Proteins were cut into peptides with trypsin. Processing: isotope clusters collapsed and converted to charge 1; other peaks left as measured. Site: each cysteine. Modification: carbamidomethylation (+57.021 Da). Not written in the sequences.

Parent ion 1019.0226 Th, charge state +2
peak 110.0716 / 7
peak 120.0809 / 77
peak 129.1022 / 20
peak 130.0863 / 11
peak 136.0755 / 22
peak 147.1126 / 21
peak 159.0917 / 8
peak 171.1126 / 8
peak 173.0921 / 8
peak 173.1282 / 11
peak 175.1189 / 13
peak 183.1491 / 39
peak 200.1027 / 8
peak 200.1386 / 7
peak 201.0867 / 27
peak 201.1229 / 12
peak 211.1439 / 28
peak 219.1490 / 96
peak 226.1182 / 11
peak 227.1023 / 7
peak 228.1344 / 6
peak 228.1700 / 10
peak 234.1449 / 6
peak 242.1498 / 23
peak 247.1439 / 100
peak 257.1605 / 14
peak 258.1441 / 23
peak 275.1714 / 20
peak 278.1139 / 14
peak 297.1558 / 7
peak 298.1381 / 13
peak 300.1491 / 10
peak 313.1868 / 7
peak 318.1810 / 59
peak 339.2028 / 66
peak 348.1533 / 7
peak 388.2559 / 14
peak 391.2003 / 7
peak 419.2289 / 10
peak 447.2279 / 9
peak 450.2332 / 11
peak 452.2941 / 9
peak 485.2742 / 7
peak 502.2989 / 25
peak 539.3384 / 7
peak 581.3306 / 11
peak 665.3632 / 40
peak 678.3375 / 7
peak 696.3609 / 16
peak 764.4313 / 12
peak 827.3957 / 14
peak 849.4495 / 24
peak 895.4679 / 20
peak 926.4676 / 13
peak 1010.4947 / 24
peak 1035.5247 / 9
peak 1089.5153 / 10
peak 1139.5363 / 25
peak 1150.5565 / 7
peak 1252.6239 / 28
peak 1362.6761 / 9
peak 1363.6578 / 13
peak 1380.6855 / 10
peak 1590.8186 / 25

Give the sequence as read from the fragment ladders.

The 2+ precursor ion, m/z 1019.0226, has neutral mass 2036.031 Da.

y fragments, read from the C-terminus, starting with one water and one proton (19.018):
y1 147.1126: +128.0948 = K
y2 275.1714: +128.0588 = Q
y3 388.2559: +113.0845 = L/I
y4 502.2989: +114.0430 = N
y5 665.3632: +163.0643 = Y
y6 764.4313: +99.0681 = V
y7 895.4679: +131.0366 = M
y8 1010.4947: +115.0268 = D
y9 1139.5363: +129.0416 = E
y10 1252.6239: +113.0876 = L/I
y11 1380.6855: +128.0616 = Q
y13 1590.8186: +210.1331 = possibly L/I + P
How far from the last y ion to MH+? 446.22 = a stretch that the mass alone does not identify

b-ion ladder, read starting at the N-terminus, from a single proton (1.007):
b2 247.1439: +246.1366 = possibly F + V
b3 318.1810: +71.0371 = A
b4 447.2279: +129.0469 = E

Partial sequence: [246.1366 Da]AE[210.1331 Da]QLEDMVYNLQK. L is written for L/I.

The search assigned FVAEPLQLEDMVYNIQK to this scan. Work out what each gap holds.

The gap of 246.1366 is FV, calculated 246.137.
The gap of 210.1331 is PL, calculated 210.137.
The whole peptide comes to 2036.029 Da, against 2036.031 measured.

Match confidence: 0.99
Assigned peaks:
120.0809	imm. F
129.1022	y1-H2O
130.0863	y1-NH3
136.0755	imm. Y
147.1126	y1
171.1126	int VA
173.0921	int AE-CO
183.1491	int PL-CO
200.1386	int NI-CO
201.0867	int AE
211.1439	int PL
219.1490	a2
227.1023	int EP
228.1344	int NI
242.1498	int LQ
247.1439	b2
257.1605	y2-H2O
258.1441	y2-NH3
275.1714	y2
278.1139	int YN
298.1381	int AEP
318.1810	b3
339.2028	int PLQ
388.2559	y3
391.2003	int YNI
419.2289	a4
447.2279	b4
485.2742	y4-NH3
502.2989	y4
581.3306	int PLQLE
665.3632	y5
696.3609	int PLQLED
764.4313	y6
895.4679	y7
1010.4947	y8
1139.5363	y9
1252.6239	y10
1362.6761	y11-H2O
1363.6578	y11-NH3
1380.6855	y11
1590.8186	y13